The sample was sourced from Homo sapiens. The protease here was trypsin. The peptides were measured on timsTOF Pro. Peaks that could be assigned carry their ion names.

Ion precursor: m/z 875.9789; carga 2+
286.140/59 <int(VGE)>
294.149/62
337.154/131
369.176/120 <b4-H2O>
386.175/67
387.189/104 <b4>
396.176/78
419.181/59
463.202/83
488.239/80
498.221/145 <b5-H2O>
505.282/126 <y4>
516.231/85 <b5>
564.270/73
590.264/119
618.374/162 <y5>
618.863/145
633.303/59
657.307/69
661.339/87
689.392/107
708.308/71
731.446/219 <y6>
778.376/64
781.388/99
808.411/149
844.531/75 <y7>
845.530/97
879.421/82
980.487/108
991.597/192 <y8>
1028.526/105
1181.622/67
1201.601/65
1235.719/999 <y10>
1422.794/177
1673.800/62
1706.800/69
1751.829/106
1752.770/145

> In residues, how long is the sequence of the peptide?
15 residues.

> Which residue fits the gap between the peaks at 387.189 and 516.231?
The difference is 129.042, which corresponds to glutamate (E), residue mass 129.043.

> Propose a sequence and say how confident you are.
{"ETVGEPFFLLLC[Propionamide]AIK": "99%"}